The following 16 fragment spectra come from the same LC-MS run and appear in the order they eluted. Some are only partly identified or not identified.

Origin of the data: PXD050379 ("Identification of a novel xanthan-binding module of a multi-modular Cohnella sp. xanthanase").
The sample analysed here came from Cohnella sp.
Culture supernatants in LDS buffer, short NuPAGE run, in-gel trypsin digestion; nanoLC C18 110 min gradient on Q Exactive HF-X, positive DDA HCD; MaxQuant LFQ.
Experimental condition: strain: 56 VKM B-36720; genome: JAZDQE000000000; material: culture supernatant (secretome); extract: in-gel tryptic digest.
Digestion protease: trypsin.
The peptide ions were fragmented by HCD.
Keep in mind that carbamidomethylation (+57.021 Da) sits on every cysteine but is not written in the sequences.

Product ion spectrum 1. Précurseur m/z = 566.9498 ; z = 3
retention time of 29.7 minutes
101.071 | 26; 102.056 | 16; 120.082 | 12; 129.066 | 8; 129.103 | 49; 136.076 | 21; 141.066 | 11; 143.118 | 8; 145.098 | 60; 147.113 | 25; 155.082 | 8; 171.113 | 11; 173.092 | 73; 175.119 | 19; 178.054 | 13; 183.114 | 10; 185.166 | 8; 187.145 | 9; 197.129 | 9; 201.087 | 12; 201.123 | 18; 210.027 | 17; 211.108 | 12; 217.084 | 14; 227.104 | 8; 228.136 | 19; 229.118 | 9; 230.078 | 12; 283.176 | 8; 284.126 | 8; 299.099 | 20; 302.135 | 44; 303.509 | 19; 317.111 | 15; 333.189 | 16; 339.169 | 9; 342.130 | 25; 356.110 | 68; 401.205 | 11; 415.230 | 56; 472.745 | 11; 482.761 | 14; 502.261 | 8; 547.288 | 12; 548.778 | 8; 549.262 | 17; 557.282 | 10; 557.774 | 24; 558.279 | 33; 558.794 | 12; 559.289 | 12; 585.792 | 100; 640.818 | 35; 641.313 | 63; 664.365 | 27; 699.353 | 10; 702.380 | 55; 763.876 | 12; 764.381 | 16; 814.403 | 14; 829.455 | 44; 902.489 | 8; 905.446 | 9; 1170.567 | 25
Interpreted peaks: nothing assigned
Shortlist: none found

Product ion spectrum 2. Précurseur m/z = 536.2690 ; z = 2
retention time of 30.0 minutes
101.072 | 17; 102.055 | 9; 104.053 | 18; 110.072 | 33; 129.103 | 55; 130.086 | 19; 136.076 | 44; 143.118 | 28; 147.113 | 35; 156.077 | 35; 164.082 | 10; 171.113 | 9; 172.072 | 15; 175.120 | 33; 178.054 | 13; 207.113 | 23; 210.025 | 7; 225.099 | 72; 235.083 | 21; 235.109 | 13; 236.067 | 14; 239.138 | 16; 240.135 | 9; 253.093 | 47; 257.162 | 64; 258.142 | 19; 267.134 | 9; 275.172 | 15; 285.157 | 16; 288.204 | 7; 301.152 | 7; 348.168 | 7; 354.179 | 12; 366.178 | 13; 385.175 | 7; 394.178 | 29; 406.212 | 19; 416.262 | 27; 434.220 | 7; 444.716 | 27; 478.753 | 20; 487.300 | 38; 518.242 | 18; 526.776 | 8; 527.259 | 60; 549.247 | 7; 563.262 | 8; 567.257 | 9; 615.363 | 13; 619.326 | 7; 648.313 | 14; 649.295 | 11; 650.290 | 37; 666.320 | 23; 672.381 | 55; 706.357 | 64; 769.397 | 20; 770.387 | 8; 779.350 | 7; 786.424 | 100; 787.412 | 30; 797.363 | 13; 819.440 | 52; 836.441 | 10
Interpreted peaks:
ion	m/z
y1	147.113
y2	275.172
y3	406.212
y5	619.326
y6	706.357
y7	819.440
y8^2	478.753
b2	253.093
b3	366.178
b5	567.257
b6	666.320
b7	797.363
y1-H2O	129.103
y1-NH3	130.086
y2-H2O	257.162
y2-NH3	258.142
b2-H2O	235.083
b2-NH3	236.067
b3-H2O	348.168
b5-H2O	549.247
b6-H2O	648.313
b6-NH3	649.295
b7-H2O	779.350
a2	225.099
prec-H2O^2	527.259
int(SNV)	301.152
immonium Q	101.072
immonium M	104.053
immonium H	110.072
Shortlist:
  N(deam)HISNVMQK (confident)

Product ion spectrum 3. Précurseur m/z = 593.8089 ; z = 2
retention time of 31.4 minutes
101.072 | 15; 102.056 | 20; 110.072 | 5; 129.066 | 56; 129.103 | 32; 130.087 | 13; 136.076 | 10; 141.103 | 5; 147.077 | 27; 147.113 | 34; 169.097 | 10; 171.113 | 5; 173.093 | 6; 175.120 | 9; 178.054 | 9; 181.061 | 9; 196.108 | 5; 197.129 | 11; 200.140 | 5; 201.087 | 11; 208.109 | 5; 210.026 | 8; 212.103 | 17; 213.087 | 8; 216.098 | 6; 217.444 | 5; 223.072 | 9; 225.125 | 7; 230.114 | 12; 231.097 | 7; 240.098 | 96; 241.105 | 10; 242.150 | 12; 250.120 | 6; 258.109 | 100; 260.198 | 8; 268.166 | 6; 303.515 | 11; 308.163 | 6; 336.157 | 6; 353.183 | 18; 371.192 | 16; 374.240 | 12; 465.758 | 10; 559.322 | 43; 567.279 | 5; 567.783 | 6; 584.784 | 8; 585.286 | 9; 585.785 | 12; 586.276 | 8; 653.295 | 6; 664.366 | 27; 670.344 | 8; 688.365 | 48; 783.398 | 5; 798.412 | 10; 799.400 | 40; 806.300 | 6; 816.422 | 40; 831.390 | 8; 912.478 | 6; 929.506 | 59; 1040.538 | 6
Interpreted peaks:
ion	m/z
y1	147.113
y2	260.198
y3	374.240
y5	559.322
y6	688.365
y7	816.422
y8	929.506
b2	258.109
b3	371.192
y1-H2O	129.103
y1-NH3	130.087
y7-H2O	798.412
y7-NH3	799.400
y8-NH3	912.478
y9-NH3	1040.538
b2-H2O	240.098
b3-H2O	353.183
a1	102.056
a2	230.114
int(QL)	242.150
immonium Q	101.072
Shortlist:
  (ac)-SQLQEGQNIK (probable)

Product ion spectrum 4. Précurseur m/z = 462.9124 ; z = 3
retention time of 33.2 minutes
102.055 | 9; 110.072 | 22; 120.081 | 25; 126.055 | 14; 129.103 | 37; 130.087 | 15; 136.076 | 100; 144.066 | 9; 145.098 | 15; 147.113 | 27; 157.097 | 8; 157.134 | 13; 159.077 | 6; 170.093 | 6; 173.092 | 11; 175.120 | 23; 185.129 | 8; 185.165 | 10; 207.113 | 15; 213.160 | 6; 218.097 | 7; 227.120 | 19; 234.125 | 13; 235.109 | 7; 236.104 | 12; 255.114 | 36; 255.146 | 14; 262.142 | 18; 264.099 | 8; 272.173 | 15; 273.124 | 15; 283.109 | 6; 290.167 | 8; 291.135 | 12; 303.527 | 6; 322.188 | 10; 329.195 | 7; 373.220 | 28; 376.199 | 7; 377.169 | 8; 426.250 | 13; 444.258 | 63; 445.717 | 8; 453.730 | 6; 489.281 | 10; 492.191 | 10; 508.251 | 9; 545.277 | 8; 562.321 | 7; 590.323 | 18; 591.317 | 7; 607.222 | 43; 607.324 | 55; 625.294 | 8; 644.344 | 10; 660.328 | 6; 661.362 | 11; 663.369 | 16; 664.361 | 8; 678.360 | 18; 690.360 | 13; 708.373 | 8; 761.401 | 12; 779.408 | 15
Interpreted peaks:
ion	m/z
y1	175.120
y2	272.173
y3	373.220
y4	444.258
y6	678.360
b2	185.129
b3	322.188
b5	508.251
b6	607.324
b7	708.373
b8	779.408
y2-NH3	255.146
y4-H2O	426.250
b7-H2O	690.360
b8-H2O	761.401
a2	157.134
int(GV-CO)	129.103
int(TA-CO)	145.098
int(GV)	157.097
int(TA)	173.092
int(AY-CO)	207.113
int(AY)	235.109
immonium E	102.055
immonium H	110.072
immonium Y	136.076
Shortlist:
  LAHEGVTAYATPR as its M+1 isotope (confident)

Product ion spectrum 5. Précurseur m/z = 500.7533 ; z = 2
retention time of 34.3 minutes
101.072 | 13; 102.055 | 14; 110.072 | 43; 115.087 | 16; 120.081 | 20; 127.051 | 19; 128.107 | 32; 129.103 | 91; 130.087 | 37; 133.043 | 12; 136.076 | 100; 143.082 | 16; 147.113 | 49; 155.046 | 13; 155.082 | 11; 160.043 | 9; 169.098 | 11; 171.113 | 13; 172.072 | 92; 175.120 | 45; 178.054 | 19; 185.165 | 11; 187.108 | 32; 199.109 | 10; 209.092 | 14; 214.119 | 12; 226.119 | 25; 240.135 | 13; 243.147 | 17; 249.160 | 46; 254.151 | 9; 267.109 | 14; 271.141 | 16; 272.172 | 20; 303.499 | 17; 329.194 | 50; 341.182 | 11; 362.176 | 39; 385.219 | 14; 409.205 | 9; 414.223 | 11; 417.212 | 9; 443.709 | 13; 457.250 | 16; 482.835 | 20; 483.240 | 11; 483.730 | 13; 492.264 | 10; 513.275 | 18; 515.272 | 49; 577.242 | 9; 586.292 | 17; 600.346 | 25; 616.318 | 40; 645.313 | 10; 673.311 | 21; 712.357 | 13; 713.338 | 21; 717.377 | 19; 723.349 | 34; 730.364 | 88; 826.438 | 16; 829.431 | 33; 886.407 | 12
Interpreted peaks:
ion	m/z
y1	147.113
y3	457.250
y4	586.292
y5	723.349
y5^2	362.176
y6	886.407
y6^2	443.709
y1-H2O	129.103
y1-NH3	130.087
a2	249.160
int(YHEF)	577.242
immonium E	102.055
immonium H	110.072
immonium F	120.081
immonium Y	136.076
Shortlist:
  LYHEFYK as its M+1 isotope (confident)

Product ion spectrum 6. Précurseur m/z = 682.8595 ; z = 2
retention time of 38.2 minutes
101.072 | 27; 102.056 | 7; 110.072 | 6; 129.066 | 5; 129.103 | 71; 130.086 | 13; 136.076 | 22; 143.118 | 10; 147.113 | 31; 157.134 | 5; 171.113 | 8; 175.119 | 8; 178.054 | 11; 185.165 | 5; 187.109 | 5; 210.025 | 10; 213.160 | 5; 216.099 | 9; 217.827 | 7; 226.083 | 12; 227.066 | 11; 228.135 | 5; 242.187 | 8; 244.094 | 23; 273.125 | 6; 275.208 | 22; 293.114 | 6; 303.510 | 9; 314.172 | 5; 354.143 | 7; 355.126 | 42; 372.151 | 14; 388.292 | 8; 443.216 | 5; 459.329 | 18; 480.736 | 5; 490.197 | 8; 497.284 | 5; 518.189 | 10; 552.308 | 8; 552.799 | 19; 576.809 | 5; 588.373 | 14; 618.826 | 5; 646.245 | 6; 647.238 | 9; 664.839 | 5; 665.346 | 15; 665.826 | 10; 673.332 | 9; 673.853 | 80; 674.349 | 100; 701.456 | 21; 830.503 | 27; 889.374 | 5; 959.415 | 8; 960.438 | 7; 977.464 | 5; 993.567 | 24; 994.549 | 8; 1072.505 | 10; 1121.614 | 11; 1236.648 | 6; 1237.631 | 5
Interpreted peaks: nothing assigned
Shortlist: not identified

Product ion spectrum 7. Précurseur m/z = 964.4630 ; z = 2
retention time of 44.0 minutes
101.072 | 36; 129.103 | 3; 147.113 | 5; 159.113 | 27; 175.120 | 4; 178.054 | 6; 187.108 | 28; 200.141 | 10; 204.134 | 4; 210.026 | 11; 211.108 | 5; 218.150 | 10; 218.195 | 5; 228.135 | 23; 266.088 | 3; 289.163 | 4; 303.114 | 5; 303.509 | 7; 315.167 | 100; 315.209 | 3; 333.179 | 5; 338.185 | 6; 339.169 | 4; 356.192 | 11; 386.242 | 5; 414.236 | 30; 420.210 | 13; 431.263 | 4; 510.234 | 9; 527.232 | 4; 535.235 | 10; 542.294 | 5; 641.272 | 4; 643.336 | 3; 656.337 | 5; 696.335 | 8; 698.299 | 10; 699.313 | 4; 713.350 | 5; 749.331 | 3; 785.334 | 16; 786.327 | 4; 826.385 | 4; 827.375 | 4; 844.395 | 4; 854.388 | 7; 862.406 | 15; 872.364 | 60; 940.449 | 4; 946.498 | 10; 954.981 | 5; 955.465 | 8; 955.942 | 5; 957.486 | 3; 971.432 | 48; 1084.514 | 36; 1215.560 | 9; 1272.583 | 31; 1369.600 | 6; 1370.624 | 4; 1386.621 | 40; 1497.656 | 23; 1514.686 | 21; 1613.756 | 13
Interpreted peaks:
ion	m/z
y1	175.120
y10	957.486
y15	1386.621
y16	1514.686
y17	1613.756
b2	200.141
b3	315.167
b4	414.236
b5	542.294
b10	971.432
y10-NH3	940.449
y15-NH3	1369.600
y16-NH3	1497.656
y16-NH3^2	749.331
a4	386.242
prec-H2O^2	955.465
prec-NH3^2	955.942
immonium Q	101.072
Shortlist:
  KADVQQ(deam)ADGGGEAGDGKPAR (possible)

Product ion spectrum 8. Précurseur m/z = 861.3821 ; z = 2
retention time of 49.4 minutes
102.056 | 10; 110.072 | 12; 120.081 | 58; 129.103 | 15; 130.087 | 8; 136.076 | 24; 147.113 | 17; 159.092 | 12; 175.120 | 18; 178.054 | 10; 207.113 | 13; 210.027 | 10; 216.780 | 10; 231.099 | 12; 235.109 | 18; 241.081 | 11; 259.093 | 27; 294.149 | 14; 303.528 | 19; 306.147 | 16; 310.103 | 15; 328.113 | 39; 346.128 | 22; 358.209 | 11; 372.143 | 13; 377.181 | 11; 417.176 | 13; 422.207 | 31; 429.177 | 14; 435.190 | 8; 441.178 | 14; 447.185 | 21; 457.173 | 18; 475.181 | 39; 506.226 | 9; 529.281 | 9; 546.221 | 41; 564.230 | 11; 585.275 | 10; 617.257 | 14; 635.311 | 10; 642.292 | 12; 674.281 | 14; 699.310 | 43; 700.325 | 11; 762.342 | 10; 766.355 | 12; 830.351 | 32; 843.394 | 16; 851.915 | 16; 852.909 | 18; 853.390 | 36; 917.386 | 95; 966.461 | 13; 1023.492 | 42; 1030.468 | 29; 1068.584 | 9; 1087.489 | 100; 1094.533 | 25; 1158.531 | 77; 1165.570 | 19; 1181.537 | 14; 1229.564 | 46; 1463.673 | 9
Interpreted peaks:
ion	m/z
y1	147.113
y2	294.149
y4	422.207
y5	585.275
y6	642.292
y7	699.310
y8	830.351
y9	917.386
y10	1030.468
y11	1087.489
y12	1158.531
y13	1229.564
y15	1463.673
b2	259.093
b3	346.128
b5	564.230
y1-H2O	129.103
y1-NH3	130.087
y4-CH4SO	358.209
y7-CH4SO	635.311
y8-CH4SO	766.355
y9-CH4SO	853.390
y11-CH4SO	1023.492
y12-CH4SO	1094.533
y13-CH4SO	1165.570
b2-H2O	241.081
b3-H2O	328.113
b4-H2O	475.181
b5-H2O	546.221
b6-H2O	617.257
b7-H2O	674.281
a1	102.056
a2	231.099
int(SF-CO)	207.113
int(SF)	235.109
int(SFA)	306.147
int(SFAA)	377.181
int(D(me)SFA)	435.190
immonium F	120.081
immonium Y	136.076
Shortlist:
  ED(me)SFAAGLSMGGYGAM(ox)K (possible)
  E(me)DSFAAGLSMGGYGAM(ox)K (unlikely)

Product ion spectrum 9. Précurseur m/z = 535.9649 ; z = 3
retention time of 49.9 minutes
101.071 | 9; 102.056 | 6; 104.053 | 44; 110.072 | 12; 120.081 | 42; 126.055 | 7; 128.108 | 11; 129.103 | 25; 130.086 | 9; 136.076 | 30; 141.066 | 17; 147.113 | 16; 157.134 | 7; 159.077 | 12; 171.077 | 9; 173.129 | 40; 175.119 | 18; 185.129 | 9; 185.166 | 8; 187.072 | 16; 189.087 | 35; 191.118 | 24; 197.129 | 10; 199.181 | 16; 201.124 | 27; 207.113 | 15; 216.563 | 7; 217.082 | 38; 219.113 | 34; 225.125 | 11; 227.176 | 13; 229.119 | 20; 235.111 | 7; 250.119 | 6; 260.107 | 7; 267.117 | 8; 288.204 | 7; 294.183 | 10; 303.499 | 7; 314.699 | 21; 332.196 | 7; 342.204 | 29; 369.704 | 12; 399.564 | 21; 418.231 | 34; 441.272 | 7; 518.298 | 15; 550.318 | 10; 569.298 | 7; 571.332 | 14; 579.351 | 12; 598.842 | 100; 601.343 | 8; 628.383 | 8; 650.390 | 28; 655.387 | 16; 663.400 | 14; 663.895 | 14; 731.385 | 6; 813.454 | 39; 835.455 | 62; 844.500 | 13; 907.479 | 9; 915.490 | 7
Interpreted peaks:
ion	m/z
y1	175.119
y2	288.204
y5	601.343
y6^2	369.704
y7	835.455
y7^2	418.231
b2	217.082
a2	189.087
immonium Q	101.071
immonium E	102.056
immonium H	110.072
Shortlist:
  SEIDLLVPHQANIR as its M+1 isotope (likely)

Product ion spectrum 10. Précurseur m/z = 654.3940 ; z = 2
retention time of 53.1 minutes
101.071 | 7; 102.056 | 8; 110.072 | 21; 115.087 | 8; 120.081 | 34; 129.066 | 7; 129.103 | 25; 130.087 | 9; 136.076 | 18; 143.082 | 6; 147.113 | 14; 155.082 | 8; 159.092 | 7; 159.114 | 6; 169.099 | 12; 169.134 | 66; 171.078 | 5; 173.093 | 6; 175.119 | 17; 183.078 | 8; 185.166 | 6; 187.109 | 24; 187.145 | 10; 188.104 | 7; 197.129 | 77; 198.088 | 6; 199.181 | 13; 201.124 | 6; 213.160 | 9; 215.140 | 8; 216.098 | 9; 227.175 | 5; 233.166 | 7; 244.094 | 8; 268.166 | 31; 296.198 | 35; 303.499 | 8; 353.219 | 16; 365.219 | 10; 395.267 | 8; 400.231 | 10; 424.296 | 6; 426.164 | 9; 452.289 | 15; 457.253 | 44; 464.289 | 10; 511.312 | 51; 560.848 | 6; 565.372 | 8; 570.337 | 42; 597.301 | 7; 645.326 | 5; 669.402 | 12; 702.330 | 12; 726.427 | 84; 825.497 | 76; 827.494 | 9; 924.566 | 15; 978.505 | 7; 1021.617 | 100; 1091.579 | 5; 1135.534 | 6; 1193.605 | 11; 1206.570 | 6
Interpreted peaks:
ion	m/z
y1	175.119
y4	400.231
y5	457.253
y6	570.337
y7	669.402
y8	726.427
y9	825.497
y10	924.566
y11	1021.617
y11^2	511.312
y12^2	560.848
b2	187.109
b2-H2O	169.099
b3-H2O	268.166
b4-H2O	365.219
b5-H2O	464.289
a2	159.114
int(GA-CO)	101.071
int(GA)	129.066
int(GP)	155.082
int(VP-CO)	169.134
int(VI-CO)	185.166
int(VP)	197.129
int(VI)	213.160
int(VPV)	296.198
int(PVVG)	353.219
int(VPVV)	395.267
int(PVVGV)	452.289
int(PVVGVI)	565.372
Shortlist:
  VSVPVVGVIGPGAR as its M+1 isotope (probable)

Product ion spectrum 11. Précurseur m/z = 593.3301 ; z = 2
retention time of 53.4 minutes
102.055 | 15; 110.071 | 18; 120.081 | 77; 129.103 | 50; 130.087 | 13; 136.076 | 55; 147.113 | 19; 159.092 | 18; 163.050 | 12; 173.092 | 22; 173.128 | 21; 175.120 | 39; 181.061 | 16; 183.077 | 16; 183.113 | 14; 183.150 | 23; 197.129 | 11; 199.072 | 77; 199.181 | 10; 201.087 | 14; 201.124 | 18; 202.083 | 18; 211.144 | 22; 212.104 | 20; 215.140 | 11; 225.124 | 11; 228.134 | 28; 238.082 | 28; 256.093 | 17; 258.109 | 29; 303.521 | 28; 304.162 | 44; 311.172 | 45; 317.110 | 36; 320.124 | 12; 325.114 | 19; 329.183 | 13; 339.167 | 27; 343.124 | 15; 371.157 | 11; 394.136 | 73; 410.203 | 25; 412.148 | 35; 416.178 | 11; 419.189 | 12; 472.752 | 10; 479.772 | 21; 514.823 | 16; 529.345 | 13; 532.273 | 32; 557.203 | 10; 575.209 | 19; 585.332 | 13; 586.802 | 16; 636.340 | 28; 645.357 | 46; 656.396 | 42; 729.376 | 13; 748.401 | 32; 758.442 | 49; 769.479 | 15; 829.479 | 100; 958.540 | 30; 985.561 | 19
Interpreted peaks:
ion	m/z
y1	147.113
y6	656.396
y7	769.479
b2	202.083
b3	317.110
b4	416.178
y1-H2O	129.103
y1-NH3	130.087
immonium E	102.055
Shortlist:
  SNDVIPEILGK as its M+1 isotope (likely)

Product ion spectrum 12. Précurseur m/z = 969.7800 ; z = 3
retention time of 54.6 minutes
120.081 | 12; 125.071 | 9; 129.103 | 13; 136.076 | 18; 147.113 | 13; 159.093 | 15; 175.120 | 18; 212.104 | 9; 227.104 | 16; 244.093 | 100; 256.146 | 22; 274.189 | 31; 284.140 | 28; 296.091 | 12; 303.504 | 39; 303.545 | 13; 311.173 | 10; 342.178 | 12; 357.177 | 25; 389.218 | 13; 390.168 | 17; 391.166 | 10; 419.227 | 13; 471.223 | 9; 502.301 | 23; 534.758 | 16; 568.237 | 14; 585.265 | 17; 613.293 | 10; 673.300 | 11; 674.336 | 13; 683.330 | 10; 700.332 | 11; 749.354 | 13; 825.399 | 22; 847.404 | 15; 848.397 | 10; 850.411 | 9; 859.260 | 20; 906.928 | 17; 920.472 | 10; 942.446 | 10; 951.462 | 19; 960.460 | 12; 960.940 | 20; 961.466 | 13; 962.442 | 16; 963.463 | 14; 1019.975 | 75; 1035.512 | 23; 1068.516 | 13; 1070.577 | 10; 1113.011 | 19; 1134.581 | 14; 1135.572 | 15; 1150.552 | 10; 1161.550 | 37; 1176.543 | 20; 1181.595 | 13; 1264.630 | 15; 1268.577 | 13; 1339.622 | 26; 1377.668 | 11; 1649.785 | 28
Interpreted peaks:
ion	m/z
y1	147.113
y5	613.293
y7	847.404
y10	1176.543
y11	1339.622
y14	1649.785
y14^2	825.399
y15^2	906.928
y17^2	1019.975
y18^2	1113.011
y19^2	1161.550
b2	244.093
b3	357.177
b4	471.223
b5	585.265
y1-H2O	129.103
y16-H2O^2	962.442
b5-NH3	568.237
int(NP)	212.104
int(PE)	227.104
int(PW-CO)	256.146
int(PW)	284.140
int(PNV)	311.173
int(INN)	342.178
int(PEY)	390.168
int(PWPEY)	673.300
int(PEYPNV)	700.332
immonium Y	136.076
immonium W	159.093
Shortlist:
  DQINNPWPEYPNVYTLDYAHEEAK as its M+1 isotope (probable)

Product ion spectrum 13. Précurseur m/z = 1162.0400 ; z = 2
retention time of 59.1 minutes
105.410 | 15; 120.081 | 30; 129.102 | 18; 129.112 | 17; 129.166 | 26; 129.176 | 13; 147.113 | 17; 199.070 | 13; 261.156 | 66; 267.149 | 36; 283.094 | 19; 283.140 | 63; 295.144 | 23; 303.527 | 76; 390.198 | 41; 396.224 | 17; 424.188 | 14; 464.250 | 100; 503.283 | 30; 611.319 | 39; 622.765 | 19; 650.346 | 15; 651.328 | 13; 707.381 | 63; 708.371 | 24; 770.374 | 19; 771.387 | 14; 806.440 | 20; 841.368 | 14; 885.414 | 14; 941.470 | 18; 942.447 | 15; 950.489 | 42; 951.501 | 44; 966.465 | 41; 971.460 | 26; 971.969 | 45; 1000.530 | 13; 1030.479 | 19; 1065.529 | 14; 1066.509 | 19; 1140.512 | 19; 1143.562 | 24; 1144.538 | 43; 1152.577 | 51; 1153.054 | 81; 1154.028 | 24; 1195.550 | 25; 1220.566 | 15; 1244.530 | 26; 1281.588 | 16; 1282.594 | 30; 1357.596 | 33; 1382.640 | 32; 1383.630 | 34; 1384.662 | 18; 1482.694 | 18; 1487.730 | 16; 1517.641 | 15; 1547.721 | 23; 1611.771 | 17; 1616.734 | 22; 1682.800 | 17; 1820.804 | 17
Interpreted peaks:
ion	m/z
y1	147.113
y4	464.250
y5	611.319
y8	950.489
y9	1065.529
y11	1281.588
y12	1382.640
b2	295.144
b3	424.188
y1-H2O	129.102
a2	267.149
immonium F	120.081
y11 13C	1282.594
Shortlist:
  FFETDADLTSEDPLEFPGYK as its M+2 isotope (probable)

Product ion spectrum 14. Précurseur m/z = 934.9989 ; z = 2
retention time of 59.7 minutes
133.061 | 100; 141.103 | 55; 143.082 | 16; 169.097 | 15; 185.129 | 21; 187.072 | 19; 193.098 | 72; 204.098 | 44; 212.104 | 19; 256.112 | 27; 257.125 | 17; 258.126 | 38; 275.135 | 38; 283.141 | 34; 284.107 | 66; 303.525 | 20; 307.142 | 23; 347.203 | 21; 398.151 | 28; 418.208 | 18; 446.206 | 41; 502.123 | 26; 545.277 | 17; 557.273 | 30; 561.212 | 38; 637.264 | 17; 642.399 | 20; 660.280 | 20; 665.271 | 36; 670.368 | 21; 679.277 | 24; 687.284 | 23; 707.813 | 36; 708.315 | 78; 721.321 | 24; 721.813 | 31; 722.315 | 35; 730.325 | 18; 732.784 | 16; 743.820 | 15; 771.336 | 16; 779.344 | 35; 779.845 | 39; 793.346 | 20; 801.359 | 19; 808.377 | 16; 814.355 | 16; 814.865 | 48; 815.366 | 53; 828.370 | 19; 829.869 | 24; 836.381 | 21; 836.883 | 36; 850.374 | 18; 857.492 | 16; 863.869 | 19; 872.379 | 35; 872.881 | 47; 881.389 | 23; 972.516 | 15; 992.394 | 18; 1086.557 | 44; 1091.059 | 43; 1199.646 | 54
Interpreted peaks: nothing assigned
Shortlist: unidentified

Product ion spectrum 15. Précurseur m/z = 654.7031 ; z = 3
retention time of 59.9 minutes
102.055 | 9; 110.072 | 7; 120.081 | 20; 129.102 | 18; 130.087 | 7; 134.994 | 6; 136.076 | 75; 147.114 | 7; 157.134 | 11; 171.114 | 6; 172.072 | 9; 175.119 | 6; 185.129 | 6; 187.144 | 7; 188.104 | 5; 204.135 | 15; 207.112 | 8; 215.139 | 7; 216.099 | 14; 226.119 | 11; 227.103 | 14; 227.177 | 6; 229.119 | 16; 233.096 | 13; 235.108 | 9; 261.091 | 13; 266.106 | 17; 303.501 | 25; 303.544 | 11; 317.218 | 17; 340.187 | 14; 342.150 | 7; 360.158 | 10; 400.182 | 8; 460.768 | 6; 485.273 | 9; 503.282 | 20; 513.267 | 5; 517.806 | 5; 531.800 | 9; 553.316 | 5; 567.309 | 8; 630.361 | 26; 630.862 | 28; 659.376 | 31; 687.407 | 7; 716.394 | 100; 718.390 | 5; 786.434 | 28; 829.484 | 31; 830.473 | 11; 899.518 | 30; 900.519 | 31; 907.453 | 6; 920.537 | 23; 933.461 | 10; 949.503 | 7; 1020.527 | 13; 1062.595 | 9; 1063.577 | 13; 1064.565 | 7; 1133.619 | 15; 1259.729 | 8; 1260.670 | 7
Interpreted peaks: nothing assigned
Shortlist: no peptide assigned

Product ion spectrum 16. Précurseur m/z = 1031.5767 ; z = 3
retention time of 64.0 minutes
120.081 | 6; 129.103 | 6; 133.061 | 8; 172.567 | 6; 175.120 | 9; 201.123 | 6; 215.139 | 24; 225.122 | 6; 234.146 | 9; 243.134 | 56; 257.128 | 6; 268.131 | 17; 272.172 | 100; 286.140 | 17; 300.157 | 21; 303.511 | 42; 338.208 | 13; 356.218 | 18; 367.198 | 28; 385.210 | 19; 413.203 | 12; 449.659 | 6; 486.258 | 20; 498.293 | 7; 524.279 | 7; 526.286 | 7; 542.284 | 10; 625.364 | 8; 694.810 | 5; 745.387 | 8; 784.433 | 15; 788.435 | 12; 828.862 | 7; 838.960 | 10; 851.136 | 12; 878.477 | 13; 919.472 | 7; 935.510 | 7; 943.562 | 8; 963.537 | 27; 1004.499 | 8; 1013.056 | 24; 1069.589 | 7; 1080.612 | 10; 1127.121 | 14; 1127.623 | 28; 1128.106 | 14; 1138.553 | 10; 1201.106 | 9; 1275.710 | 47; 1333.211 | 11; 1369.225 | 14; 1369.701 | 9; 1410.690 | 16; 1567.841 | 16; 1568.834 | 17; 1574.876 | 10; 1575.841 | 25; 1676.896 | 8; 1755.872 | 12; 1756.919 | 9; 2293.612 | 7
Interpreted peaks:
ion	m/z
y1	175.120
y9	943.562
y10	1080.612
y14	1567.841
y14^2	784.433
y16^2	878.477
y18^2	963.537
y19^2	1013.056
y20^2	1069.589
y21^2	1127.121
y24^2	1275.710
y25^2	1333.211
b2	243.134
b3	356.218
b5	542.284
b2-H2O	225.122
b3-H2O	338.208
b5-H2O	524.279
a2	215.139
int(STP-H2O)	268.131
int(STP)	286.140
int(IAD)	300.157
int(DIVG)	385.210
int(DPSI)	413.203
int(PSIDI)	526.286
y21^2 13C	1127.623
y14 13C	1568.834
Shortlist:
  ELIADPSIDIVGISTPNLYHSEIAIAALR as its M+1 isotope (probable)